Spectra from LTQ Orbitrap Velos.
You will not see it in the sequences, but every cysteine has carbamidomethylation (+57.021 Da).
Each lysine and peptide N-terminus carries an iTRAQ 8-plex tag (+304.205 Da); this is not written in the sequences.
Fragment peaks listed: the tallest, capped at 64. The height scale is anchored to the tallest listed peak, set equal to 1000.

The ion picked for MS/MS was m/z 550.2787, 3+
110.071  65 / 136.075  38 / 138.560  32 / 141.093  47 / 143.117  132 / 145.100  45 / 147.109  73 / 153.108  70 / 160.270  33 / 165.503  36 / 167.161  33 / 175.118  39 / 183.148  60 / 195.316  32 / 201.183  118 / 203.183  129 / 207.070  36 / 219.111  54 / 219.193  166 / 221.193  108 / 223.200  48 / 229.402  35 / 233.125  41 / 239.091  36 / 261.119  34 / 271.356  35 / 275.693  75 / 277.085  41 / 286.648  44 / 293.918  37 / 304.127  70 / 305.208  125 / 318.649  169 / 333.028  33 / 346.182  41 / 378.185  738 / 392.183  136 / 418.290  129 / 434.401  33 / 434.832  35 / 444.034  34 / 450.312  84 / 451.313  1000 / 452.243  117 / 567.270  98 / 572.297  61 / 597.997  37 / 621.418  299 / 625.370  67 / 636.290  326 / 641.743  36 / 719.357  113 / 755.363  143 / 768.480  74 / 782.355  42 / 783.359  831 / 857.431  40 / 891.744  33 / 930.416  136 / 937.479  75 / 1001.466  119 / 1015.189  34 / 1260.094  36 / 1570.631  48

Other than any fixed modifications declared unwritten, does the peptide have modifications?
Yes, modified as follows: oxidation on M1 and phosphorylation on S3.

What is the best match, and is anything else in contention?
M[Oxidation]DS[Phospho]FFAVK
Confidence in the match: firm

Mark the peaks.
* 451.313 = y1 +K
* 275.693 = y2²⁺ +V
* 621.418 = y3 +A
* 768.480 = y4 +F
* 452.243 = b1 +M[Oxidation]
* 567.270 = b2 +D
* 636.290 = b3-H3PO4
* 783.359 = b4-H3PO4
* 930.416 = b5-H3PO4
* 1001.466 = b6-H3PO4
* 219.111 = int(FA)
* 305.208 = cleaved tag

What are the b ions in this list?
b1 and b2.